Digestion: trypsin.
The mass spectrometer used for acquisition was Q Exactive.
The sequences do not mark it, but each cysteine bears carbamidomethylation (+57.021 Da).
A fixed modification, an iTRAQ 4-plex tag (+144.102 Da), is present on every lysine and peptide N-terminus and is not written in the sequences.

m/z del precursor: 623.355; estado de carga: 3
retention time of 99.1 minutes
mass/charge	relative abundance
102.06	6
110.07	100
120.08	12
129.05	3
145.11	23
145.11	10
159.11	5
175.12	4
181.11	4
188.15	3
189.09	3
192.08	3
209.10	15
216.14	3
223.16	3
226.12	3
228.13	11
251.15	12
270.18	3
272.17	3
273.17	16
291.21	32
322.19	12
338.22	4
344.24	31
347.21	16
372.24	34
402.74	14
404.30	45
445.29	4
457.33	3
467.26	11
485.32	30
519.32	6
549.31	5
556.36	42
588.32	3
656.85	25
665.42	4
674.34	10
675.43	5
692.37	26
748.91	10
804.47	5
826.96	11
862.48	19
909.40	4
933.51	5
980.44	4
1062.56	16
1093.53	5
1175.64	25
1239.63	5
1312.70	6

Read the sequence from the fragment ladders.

In neutral form, the 3+ precursor at m/z 623.355 has a mass of 1867.043 Da.

y fragments, read from the C-terminus, starting with one water and one proton (19.018):
y1 291.21: +272.19 = K(+144.10)
y2 404.30: +113.09 = L/I
y3 519.32: +115.02 = D
y4 675.43: +156.11 = R
y5 804.47: +129.04 = E
y6 933.51: +129.04 = E
y7 1062.56: +129.05 = E
y8 1175.64: +113.08 = L/I
y9 1312.70: +137.06 = H
The last y ion falls 555.35 short of MH+, which corresponds to a gap of unknown composition

b series, read from the N-terminus, starting from a proton (1.007):
b1 216.14: +215.13 = A with the terminal +144.10
b2 273.17: +57.03 = G
b3 372.24: +99.07 = V
b4 485.32: +113.08 = L/I
b5 556.36: +71.04 = A

Matched peptide: AGVLAHLEEERDLK. Calculated mass: 1867.041 Da. The ladders do not distinguish L from I.

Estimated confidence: almost certain
Fragment assignments: 102.06 immonium E; 110.07 immonium H; 145.11 cleaved tag; 181.11 int AH-CO; 188.15 a(1); 209.10 int AH; 216.14 b(1); 223.16 int HL-CO; 251.15 int HL; 270.18 int GVL; 273.17 b(2); 291.21 y(1); 322.19 int LAH; 338.22 y(4)^2; 344.24 a(3); 347.21 b(6)^2; 372.24 b(3); 402.74 y(5)^2; 404.30 y(2); 457.33 a(4); 467.26 y(6)^2; 485.32 b(4); 519.32 y(3); 556.36 b(5); 588.32 y(8)^2; 656.85 y(9)^2; 675.43 y(4); 692.37 y(10)^2; 748.91 y(11)^2; 804.47 y(5); 826.96 y(13)^2; 933.51 y(6); 1062.56 y(7); 1175.64 y(8); 1312.70 y(9)